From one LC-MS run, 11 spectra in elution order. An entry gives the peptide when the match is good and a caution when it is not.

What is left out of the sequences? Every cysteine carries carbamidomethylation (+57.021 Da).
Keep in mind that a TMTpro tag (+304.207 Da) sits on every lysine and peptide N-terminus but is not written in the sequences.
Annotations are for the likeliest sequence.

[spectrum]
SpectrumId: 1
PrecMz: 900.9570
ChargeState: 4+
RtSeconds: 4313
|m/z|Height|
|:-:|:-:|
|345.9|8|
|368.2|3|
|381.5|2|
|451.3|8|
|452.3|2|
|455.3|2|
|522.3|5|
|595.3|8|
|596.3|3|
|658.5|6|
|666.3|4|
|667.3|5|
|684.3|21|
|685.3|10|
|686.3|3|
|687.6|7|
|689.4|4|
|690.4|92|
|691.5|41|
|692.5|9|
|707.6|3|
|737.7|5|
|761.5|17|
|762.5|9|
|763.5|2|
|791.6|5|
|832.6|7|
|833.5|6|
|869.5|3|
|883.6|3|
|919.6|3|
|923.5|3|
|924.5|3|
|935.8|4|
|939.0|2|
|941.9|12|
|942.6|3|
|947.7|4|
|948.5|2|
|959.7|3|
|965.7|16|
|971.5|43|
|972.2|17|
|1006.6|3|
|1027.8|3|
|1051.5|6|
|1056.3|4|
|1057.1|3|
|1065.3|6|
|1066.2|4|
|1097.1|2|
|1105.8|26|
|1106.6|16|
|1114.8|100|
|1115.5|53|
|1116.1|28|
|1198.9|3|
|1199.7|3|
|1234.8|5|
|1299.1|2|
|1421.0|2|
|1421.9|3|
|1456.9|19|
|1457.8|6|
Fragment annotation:
m/z 345.9: y4++
m/z 451.3: y1+
m/z 452.3: y1+ iso1
m/z 522.3: y2+
m/z 658.5: b11-H3PO4++
m/z 690.4: y4+
m/z 691.5: y4+ iso1
m/z 761.5: y5+
m/z 762.5: y5+ iso1
m/z 832.6: y6+
m/z 919.6: y7+
m/z 965.7: b17-H3PO4++
m/z 1006.6: y8+
m/z 1105.8: b19-H2O++
m/z 1114.8: b19++
m/z 1198.9: b21++
m/z 1421.9: y27-H3PO4++
Peptide: SATPATDGRAT(+79.97)PATEESTVPAAQSSAAPAAK (45%); SATPATDGRATPATEES(+79.97)TVPAAQSSAAPAAK (30%); SATPATDGRATPAT(+79.97)EESTVPAAQSSAAPAAK (5%); none of these (20%)

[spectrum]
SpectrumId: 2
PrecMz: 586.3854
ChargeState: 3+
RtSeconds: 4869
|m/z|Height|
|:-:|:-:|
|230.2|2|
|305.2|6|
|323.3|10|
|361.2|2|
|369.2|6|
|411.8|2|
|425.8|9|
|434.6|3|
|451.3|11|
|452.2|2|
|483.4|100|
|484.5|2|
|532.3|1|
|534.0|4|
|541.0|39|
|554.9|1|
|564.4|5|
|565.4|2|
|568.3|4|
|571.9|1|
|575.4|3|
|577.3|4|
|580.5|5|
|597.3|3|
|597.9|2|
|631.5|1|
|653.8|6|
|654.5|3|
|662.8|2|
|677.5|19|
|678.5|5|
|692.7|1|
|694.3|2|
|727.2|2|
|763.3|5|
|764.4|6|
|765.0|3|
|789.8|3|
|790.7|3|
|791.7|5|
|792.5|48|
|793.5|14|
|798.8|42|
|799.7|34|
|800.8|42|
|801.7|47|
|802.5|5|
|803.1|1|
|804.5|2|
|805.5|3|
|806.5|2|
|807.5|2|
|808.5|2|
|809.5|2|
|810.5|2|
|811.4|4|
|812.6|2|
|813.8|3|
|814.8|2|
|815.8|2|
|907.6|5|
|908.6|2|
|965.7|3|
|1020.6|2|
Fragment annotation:
m/z 369.2: b1++
m/z 425.8: b2++
m/z 451.3: y1+
m/z 452.2: y1+ iso1
m/z 483.4: b3++
m/z 541.0: b4++
m/z 564.4: y2+
m/z 565.4: y2+ iso1
m/z 653.8: b6++
m/z 677.5: y3+
m/z 678.5: y3+ iso1
m/z 792.5: y4+
m/z 793.5: y4+ iso1
m/z 907.6: y5+
m/z 908.6: y5+ iso1
m/z 965.7: b3+
m/z 1020.6: y6+
Peptide: KLN(+0.98)DLIK (99%)

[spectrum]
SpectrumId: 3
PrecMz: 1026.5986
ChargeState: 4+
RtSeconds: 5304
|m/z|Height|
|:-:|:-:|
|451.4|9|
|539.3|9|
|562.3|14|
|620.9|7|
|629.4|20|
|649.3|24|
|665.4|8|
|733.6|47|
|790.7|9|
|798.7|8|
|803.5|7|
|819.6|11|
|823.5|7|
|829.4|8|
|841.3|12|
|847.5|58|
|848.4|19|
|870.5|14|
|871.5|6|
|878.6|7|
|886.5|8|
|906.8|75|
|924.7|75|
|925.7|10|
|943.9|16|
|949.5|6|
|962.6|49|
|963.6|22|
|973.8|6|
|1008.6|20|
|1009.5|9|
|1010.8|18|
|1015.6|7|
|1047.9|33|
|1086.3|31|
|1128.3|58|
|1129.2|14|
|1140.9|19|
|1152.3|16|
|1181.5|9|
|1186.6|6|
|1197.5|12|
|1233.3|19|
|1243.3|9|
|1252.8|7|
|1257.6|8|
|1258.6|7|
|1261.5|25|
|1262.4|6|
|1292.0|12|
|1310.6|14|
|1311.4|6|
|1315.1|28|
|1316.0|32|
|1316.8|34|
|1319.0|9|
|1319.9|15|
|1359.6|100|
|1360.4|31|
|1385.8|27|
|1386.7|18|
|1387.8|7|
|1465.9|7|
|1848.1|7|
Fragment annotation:
m/z 451.4: y1+
m/z 562.3: b3+
m/z 629.4: b11++
m/z 649.3: b4+
m/z 665.4: y3+
m/z 733.6: y8++
m/z 829.4: b6-H2O+
m/z 841.3: y16+++
m/z 847.5: b6+
m/z 848.4: b6+ iso1
m/z 906.8: y18+++
m/z 924.7: y12++
m/z 949.5: y19+++
m/z 962.6: y6+
m/z 963.6: y6+ iso1
m/z 1015.6: b8+
m/z 1047.9: b24+++
m/z 1086.3: y24+++
m/z 1128.3: b18++
m/z 1140.9: y13++ or b27-H2O+++
m/z 1152.3: y26+++
m/z 1186.6: b10+
m/z 1197.5: y14++
m/z 1243.3: y29+++
m/z 1257.6: b11+
m/z 1258.6: b11+ iso1
m/z 1261.5: y16++
m/z 1319.0: b22++
m/z 1359.6: y18++
m/z 1385.8: b12+
m/z 1386.7: b12+ iso1
m/z 1465.9: y8+
m/z 1848.1: y12+
Peptide: AGESPTPAGNAQPVGALKPIGN(+0.98)AKPAETLK isolated at M+1 (90%)

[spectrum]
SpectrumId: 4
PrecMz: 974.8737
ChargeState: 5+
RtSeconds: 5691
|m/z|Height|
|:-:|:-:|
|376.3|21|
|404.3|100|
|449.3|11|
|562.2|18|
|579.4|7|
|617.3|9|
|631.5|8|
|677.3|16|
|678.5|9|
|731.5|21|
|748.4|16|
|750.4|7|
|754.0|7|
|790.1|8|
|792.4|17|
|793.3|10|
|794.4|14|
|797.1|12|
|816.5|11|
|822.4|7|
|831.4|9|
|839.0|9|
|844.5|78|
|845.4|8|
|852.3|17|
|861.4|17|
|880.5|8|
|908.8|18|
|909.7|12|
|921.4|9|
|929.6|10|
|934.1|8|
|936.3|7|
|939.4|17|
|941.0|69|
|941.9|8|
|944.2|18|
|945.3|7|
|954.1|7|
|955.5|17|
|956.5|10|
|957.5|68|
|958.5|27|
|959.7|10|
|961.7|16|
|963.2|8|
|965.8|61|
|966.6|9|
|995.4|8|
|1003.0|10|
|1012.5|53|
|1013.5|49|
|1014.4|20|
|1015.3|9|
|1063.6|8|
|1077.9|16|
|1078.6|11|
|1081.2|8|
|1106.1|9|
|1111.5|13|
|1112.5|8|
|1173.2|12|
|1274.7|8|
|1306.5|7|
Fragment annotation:
m/z 562.2: a2+
m/z 677.3: b3+
m/z 678.5: b3+ iso1
m/z 748.4: b10++
m/z 750.4: a4+
m/z 794.4: y4+
m/z 797.1: b11++
m/z 861.4: b12++
m/z 961.7: b14++
Peptide: ERSTSERTFPPEEAETQAELEEQAPEGAEAQN(+0.98)VEDEVK isolated at M+1 (15%); ERSTSERTFPPEEAETQ(+0.98)AELEEQAPEGAEAQNVEDEVK isolated at M+1 (10%); ERSTSERTFPPEEAETQAELEEQ(+0.98)APEGAEAQNVEDEVK isolated at M+1 (10%); none of these (65%)

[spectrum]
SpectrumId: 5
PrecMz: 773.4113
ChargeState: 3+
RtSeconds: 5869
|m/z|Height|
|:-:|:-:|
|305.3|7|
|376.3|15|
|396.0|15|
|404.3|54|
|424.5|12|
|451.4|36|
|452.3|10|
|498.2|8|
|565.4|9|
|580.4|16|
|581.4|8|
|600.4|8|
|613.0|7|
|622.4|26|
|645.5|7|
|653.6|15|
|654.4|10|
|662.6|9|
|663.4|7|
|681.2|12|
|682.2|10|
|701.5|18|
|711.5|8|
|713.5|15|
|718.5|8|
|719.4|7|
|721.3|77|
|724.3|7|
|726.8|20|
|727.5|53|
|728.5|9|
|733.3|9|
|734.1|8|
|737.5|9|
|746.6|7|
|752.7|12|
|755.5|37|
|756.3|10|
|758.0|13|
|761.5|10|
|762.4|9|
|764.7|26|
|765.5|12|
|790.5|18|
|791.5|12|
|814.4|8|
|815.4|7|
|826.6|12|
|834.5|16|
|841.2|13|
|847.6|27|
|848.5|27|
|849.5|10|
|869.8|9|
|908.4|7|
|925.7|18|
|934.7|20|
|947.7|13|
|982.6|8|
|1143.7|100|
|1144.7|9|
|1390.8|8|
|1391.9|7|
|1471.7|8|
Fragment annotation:
m/z 396.0: y4++
m/z 424.5: y5++
m/z 451.4: y1+
m/z 452.3: y1+ iso1
m/z 498.2: y6++
m/z 580.4: y2+
m/z 613.0: y8++
m/z 653.6: b9-H2O++
m/z 662.6: b9++
m/z 711.5: y10-H2O++
m/z 755.5: b11-H2O++
m/z 764.7: b11++
m/z 790.5: y4+
m/z 847.6: y5+
m/z 869.8: b13++
Peptide: SLEDESQETFGPLEK isolated at M+1 (50%); SLEDESQ(+0.98)ETFGPLEK (10%); none of these (40%)

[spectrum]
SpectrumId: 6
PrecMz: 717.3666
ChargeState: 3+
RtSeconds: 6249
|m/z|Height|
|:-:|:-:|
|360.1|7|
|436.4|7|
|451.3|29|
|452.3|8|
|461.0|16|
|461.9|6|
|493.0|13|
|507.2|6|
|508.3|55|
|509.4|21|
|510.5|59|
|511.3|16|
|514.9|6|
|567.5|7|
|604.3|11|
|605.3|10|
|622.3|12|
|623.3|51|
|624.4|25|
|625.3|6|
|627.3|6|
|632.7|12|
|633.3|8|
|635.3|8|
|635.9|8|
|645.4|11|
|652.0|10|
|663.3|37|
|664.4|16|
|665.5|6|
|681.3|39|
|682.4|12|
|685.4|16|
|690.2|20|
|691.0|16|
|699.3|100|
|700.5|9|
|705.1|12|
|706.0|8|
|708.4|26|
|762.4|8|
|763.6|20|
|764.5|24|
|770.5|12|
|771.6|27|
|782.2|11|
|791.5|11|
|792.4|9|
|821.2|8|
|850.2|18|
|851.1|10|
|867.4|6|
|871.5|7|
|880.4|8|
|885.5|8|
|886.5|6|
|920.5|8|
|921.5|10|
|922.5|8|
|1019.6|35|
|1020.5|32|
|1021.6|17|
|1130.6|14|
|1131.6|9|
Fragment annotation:
m/z 451.3: y1+
m/z 452.3: y1+ iso1
m/z 508.3: y2+
m/z 509.4: y2+ iso1
m/z 510.5: b6++
m/z 623.3: y3+
m/z 624.4: y3+ iso1
m/z 632.7: b8++
m/z 635.3: a3+
m/z 645.4: b3-H2O+
m/z 663.3: b3+
m/z 664.4: b3+ iso1
m/z 690.2: b9++
m/z 763.6: b10++
m/z 770.5: y4+
m/z 791.5: b4+
m/z 867.4: y5-H2O+
m/z 885.5: y5+
m/z 920.5: b5+
m/z 1019.6: b6+
Peptide: NMIQEVDEDFDGK isolated at M+2 (98%)

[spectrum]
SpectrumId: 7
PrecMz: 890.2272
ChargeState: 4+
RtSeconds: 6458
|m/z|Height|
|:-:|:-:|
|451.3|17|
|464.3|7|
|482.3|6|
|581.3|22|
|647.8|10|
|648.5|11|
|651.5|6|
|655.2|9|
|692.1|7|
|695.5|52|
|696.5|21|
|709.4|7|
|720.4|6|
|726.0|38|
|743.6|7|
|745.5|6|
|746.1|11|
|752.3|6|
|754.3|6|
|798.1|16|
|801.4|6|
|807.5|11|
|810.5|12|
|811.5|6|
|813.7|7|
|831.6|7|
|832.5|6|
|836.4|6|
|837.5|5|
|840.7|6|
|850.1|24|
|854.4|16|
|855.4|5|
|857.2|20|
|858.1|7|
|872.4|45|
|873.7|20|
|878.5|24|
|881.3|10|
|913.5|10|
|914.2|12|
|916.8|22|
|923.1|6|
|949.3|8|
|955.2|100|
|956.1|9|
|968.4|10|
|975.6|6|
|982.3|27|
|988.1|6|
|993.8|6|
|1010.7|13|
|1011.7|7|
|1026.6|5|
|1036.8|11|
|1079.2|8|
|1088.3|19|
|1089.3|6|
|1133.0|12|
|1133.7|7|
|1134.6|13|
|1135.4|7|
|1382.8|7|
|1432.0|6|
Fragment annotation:
m/z 451.3: y1+
m/z 581.3: b2+
m/z 651.5: b8++
m/z 709.4: y3-NH3+
m/z 854.4: y5+
m/z 855.4: y5+ iso1
m/z 1010.7: y6+
m/z 1011.7: y6+ iso1
Peptide: FEDAFHSYPEVMENIKRAGFQK isolated at M+2 (25%); AASASASDPAGPSYAAATLQASSAASSASPVPK isolated at M+2 (10%); none of these (65%)

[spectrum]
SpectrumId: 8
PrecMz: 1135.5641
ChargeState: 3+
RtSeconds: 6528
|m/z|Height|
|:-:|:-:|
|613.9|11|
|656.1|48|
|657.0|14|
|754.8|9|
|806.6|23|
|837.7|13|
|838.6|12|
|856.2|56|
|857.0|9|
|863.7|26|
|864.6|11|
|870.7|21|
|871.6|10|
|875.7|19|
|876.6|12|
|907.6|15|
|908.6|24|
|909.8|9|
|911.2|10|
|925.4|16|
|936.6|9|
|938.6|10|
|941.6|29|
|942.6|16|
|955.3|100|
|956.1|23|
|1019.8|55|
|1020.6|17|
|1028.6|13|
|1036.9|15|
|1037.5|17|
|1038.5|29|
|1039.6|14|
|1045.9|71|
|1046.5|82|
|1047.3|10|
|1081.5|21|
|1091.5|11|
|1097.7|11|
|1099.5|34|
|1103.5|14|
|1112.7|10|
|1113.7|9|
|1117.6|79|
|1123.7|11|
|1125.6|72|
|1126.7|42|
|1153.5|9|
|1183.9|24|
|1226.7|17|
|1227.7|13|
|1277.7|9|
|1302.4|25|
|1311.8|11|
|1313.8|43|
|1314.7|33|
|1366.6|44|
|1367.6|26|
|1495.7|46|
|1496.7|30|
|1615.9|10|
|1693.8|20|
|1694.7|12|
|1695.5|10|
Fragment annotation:
m/z 613.9: y12++
m/z 856.2: y17++
m/z 941.6: y9+
m/z 942.6: y9+ iso1
m/z 955.3: y19++
m/z 1019.8: y20++
m/z 1028.6: y10+
m/z 1037.5: b7+
m/z 1045.9: b18++
m/z 1097.7: y22++
m/z 1125.6: y11+
m/z 1126.7: y11+ iso1
m/z 1183.9: y24++
m/z 1226.7: y12+
m/z 1227.7: y12+ iso1
m/z 1313.8: y13+
m/z 1314.7: y13+ iso1
Peptide: DTSSNDIN(+0.98)GGVEPTPSNVSTPSPSADLLGLR isolated at M+2 (30%); DTSSN(+0.98)DINGGVEPTPSNVSTPSPSADLLGLR isolated at M+2 (30%); DTSSNDINGGVEPTPSN(+0.98)VSTPSPSADLLGLR isolated at M+2 (25%)

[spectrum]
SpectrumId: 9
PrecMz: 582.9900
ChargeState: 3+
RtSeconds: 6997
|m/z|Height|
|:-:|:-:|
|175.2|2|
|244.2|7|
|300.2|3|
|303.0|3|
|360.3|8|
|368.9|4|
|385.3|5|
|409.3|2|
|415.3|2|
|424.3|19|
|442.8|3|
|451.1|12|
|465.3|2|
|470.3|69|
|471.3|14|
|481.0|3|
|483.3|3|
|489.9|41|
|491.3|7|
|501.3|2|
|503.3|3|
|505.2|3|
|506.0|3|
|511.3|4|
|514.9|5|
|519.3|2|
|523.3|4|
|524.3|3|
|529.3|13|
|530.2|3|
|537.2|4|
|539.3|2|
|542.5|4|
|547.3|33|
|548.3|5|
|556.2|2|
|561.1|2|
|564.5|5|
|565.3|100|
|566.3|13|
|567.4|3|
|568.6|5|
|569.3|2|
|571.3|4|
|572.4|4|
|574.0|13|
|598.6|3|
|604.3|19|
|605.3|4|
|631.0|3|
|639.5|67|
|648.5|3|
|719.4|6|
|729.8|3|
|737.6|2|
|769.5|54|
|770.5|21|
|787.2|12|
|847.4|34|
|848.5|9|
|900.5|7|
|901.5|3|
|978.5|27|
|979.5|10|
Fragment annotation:
m/z 175.2: y1+
m/z 385.3: y6++
m/z 424.3: b5++
m/z 451.1: y7++
m/z 470.3: y4+
m/z 471.3: y4+ iso1
m/z 489.9: b6++
m/z 491.3: b2+
m/z 514.9: y8++
m/z 574.0: b7-H2O++
m/z 604.3: b3+
m/z 605.3: b3+ iso1
m/z 639.5: b8++
m/z 719.4: b4+
m/z 769.5: y6+
m/z 770.5: y6+ iso1
m/z 787.2: b11++
m/z 847.4: b5+
m/z 848.5: b5+ iso1
m/z 900.5: y7+
m/z 901.5: y7+ iso1
m/z 978.5: b6+
m/z 979.5: b6+ iso1
Peptide: DAIDQMWLPVVR (99%)

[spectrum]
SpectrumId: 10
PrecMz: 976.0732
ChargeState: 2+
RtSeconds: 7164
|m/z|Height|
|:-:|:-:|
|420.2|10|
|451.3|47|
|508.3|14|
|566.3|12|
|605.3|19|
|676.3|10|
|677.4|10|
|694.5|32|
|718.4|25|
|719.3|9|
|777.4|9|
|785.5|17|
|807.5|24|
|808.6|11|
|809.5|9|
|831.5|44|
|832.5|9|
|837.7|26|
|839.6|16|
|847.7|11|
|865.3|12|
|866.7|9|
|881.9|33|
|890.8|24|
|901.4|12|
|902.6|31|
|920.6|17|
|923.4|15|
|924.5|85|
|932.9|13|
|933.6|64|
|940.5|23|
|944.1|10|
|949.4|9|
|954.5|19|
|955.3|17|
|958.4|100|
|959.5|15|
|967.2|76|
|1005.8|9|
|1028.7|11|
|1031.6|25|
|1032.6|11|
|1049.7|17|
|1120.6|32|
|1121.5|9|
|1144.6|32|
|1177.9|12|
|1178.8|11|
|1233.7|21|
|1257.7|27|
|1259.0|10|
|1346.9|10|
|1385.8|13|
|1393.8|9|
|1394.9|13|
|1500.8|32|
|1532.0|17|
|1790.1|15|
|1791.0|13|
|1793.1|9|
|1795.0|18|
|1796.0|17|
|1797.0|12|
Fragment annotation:
m/z 420.2: b1+
m/z 451.3: y1+
m/z 566.3: y2+
m/z 605.3: b3+
m/z 694.5: y3+
m/z 718.4: b4+
m/z 719.3: b4+ iso1
m/z 807.5: y4+
m/z 808.6: y4+ iso1
m/z 831.5: b5+
m/z 832.5: b5+ iso1
m/z 902.6: b6+
m/z 920.6: y5+
m/z 967.2: precursor-H2O++
m/z 1031.6: b7+
m/z 1049.7: y6+
m/z 1120.6: y7+
m/z 1121.5: y7+ iso1
m/z 1144.6: b8+
m/z 1233.7: y8+
m/z 1257.7: b9+
m/z 1346.9: y9+
m/z 1385.8: b10+
m/z 1500.8: b11+
m/z 1532.0: y11+
Peptide: DNALLAQ(+0.98)LIQDK (99%)

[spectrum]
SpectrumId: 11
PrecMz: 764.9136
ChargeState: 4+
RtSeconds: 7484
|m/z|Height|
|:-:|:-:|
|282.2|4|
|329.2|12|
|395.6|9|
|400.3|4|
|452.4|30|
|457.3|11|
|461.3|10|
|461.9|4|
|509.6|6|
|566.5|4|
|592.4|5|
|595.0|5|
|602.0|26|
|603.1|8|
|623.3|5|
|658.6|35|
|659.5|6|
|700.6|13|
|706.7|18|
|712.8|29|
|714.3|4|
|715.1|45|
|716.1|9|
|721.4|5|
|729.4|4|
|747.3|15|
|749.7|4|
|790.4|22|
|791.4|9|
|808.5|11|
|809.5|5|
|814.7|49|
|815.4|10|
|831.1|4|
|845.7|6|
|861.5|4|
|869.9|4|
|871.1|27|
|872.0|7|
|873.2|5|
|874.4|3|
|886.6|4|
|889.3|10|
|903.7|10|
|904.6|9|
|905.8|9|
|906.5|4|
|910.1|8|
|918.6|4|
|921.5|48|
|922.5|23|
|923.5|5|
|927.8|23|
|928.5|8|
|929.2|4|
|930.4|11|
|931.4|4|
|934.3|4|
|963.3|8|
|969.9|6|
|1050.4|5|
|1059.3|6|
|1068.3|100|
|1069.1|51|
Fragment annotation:
m/z 329.2: y3+
m/z 400.3: y4+
m/z 457.3: y5+
m/z 461.3: b2-H2O+
m/z 592.4: b3+
m/z 602.0: b9++
m/z 715.1: b11++
m/z 721.4: b4+
m/z 790.4: b5-H2O+
m/z 791.4: b5-H2O+ iso1
m/z 808.5: b5+
m/z 809.5: b5+ iso1
m/z 814.7: y19++
m/z 871.1: y20++
m/z 921.5: b6+
m/z 922.5: b6+ iso1
m/z 927.8: y21++
m/z 930.4: y10+
m/z 931.4: y10+ iso1
m/z 1068.3: y24++
Peptide: SSLESIPLALLPAAAAGASTGEDTAGAGPR isolated at M+1 (99%)

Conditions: Taxonomy: Rattus norvegicus. Protein cleavage by trypsin. Note that the data were acquired on Orbitrap Fusion Lumos with CID fragmentation. Low-resolution MS/MS; allow 0.5 m/z on fragment masses.